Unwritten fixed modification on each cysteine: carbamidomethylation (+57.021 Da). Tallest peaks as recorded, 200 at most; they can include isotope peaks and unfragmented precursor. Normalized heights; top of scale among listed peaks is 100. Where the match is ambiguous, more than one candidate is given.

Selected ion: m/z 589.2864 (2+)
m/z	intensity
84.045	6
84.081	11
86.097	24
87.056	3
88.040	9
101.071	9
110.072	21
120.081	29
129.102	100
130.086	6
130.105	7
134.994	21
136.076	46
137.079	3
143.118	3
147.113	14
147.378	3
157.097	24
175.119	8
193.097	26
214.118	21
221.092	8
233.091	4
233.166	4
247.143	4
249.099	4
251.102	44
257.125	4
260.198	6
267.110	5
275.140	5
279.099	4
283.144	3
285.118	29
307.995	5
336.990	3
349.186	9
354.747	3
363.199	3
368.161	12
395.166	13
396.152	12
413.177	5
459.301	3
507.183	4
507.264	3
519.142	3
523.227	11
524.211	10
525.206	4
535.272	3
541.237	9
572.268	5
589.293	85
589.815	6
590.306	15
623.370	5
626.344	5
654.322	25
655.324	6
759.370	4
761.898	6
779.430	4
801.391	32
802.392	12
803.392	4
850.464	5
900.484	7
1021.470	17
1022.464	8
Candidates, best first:
  GVGYFLQQHE [99%]
Calculated monoisotopic mass: 1176.5564 Da
Mass error: +1.6 ppm
Matched intensity: 61%
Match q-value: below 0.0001
Measured neutral mass: 1176.558 Da
Residues the ladder does not order: G1-V2, H9-E10
Peaks accounted for:
129.102: a2+
136.076: imm. Y
801.391: y6+
120.081: imm. F
285.118: y2+
193.097: int. GY-CO
654.322: y5+
86.097: imm. L/I
157.097: b2+
214.118: b3+
110.072: imm. H
1021.470: y8+
395.166: y3-H2O+
802.392: y6+ iso1
368.161: int. GYF
396.152: y3-NH3+
523.227: y4-H2O+
524.211: y4-NH3+
541.237: y4+
101.071: imm. Q
1022.464: y8+ iso1
221.092: int. GY
130.105: a2+ iso1
655.324: y5+ iso1
84.045: imm. E-H2O
413.177: y3+
267.110: y2-H2O+
257.125: int. QQ
803.392: y6+ iso2
507.264: int. LQQH
137.079: imm. Y iso1

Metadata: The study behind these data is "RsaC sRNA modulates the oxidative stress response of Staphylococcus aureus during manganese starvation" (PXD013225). The analysed material came from Staphylococcus aureus. Cytoplasmic protein extracts from cells grown 6 h, trypsin digestion, label-free spectral count nanoLC-MS/MS (TripleTOF 5600 or Q Exactive), in triplicate. Digestion of the proteins employed trypsin.